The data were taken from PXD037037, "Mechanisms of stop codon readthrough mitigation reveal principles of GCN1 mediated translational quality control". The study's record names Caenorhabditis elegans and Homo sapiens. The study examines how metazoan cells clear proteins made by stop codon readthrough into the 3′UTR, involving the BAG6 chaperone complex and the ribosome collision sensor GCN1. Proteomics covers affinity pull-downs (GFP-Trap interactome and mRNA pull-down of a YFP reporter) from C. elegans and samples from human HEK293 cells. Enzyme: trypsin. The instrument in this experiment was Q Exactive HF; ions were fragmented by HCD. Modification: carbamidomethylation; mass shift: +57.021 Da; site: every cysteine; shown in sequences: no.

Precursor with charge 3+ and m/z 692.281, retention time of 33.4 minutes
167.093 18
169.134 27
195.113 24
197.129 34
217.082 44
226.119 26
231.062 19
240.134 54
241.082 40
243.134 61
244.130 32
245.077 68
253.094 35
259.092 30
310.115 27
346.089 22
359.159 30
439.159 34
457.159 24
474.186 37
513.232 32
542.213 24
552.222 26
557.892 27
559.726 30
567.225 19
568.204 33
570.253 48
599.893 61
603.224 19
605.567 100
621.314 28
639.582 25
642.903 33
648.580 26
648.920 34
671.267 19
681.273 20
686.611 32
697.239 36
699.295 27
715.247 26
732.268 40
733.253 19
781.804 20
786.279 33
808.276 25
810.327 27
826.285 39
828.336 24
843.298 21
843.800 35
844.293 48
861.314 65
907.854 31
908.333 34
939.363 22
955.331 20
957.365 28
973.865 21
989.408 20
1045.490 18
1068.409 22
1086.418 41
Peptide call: KDDDEEEKEEEEGHDEL
Confidence: very high, 99%
Alternative assignments: none found
Modifications: none
Formula: C82H123N21O42
Theoretical neutral mass: 2073.8134 Da
Backbone bonds with an ion: 14 of 16
Order not fixed by the main ion series: H14-D15, E16-L17
Peak assignments: 245.077 (DE internal) | 861.314 (b7) | 243.134 (y2-18) | 844.293 (b7-17) | 570.253 (y5) | 217.082 (DE-28 internal) | 1086.418 (y9) | 732.268 (b6) | 241.082 (EE-18 internal) | 474.186 (b4) | 253.094 (HD internal) | 439.159 (EGHD internal) | 513.232 (y4) | 244.130 (b2) | 686.611 (parent-17^3+) | 907.854 (b15^2+) | 259.092 (EE internal) | 359.159 (b3) | 559.726 (b9^2+) | 957.365 (y8) | 699.295 (y6) | 810.327 (y7-18) | 310.115 (GHD internal) | 715.247 (b6-17) | 226.119 (b2-18) | 828.336 (y7) | 457.159 (b4-17) | 939.363 (y8-18) | 1068.409 (y9-18) | 346.089 (DDD internal) | 973.865 (y16^2+) | 843.298 (b7-18) | 781.804 (b13^2+) | 989.408 (b8) | 231.062 (DD internal) | 603.224 (b5)